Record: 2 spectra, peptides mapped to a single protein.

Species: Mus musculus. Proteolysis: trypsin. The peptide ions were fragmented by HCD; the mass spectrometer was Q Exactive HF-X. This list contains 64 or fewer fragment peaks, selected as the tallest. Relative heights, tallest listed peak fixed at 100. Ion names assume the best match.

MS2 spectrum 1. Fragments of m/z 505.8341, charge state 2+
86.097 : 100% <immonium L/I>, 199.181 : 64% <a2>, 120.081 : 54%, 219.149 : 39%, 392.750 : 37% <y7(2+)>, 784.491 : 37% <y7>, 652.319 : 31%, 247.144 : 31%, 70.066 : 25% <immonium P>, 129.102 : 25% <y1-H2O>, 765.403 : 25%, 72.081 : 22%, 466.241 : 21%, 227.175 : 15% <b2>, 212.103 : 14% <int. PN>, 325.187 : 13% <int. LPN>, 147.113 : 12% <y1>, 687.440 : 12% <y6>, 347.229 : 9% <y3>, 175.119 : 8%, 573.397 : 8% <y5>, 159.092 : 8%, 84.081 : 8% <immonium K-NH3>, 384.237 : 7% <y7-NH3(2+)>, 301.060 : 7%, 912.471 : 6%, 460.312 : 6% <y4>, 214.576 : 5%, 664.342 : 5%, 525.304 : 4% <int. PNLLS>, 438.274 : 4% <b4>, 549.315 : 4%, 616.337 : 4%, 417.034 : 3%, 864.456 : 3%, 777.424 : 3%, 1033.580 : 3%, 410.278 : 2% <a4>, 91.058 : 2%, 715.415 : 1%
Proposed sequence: LLPNLLSLK 99%
Likely also present: VFLWGSFR, charge 2, m/z 506.27; its peaks: y1 (175.119), b2 (247.144), y4 (466.241), y5 (652.319), y6 (765.403), y7 (912.471)

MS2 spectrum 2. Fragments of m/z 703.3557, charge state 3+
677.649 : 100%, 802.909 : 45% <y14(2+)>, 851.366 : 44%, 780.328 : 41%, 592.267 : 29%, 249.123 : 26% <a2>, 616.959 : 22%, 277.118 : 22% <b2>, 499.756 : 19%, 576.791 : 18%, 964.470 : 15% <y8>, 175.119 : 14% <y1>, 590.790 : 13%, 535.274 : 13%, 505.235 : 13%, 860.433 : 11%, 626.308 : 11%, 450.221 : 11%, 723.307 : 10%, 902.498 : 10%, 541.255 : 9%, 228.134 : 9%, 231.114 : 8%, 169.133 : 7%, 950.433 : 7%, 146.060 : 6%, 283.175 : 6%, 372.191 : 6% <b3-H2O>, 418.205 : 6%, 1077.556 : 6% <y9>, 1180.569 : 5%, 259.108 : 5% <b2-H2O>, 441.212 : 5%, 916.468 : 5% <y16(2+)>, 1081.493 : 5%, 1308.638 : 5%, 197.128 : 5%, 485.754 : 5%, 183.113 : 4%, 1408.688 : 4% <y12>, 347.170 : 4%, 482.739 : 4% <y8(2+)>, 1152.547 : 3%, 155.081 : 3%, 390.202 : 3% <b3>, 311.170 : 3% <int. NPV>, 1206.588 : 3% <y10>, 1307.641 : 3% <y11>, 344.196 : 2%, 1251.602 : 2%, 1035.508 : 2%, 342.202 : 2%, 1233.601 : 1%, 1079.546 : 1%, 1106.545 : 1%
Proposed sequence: EFLNPVTTEIHNHTTAQR 99%

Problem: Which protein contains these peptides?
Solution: Zinc finger protein 646 (Zfp646, Q6NV66).